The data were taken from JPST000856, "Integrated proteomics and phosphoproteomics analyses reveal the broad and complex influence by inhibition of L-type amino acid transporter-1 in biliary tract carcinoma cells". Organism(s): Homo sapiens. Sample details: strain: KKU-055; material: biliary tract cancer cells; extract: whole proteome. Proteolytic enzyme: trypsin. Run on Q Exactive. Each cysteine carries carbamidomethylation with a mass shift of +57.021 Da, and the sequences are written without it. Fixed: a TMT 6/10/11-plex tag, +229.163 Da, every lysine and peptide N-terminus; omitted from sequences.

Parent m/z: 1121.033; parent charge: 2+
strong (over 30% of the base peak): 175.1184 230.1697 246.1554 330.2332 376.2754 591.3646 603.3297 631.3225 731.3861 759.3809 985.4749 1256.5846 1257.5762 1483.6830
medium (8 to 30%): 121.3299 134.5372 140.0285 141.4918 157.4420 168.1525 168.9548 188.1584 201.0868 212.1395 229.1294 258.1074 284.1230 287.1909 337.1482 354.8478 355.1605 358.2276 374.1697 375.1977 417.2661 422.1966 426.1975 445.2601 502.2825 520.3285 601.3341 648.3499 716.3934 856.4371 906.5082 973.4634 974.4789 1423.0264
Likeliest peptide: GASGEQPEPGEAAAGGAAEEAR [0.99]
Chemical formula: C88[13C]4H146N27[15N]O37
Calculated monoisotopic mass: 2240.0508 Da
Share of listed intensity explained: 65%
Cleavages seen: 12 of 21
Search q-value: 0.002
From protein: Golgi resident protein GCP60 (ACBD3, Q9H3P7)
Residues: 52-73
Taxon: Homo sapiens
Precursor neutral mass: 2240.051 Da
Explained peaks: {"y1 +R": 175.1184, "y2 +A": 246.1554, "y3 +E": 375.1977, "y11": 973.4634, "y14 +PGE": 1256.5846, "b1 +G": 287.1909, "b2 +A": 358.2276, "b3 +S": 445.2601, "b4 +G": 502.2825, "b5 +E": 631.3225, "b6 +Q": 759.3809, "b7 +P": 856.4371, "b8 +E": 985.4749, "y2-NH3": 229.1294, "a2": 330.2332, "a3": 417.2661, "a5": 603.3297, "a6": 731.3861, "int(EA)": 201.0868, "int(EQ)": 258.1074, "int(EPG)": 284.1230, "int(EQP-H2O)": 337.1482, "int(EQP)": 355.1605, "int(PGEAA)": 426.1975, "tag ion": 230.1697}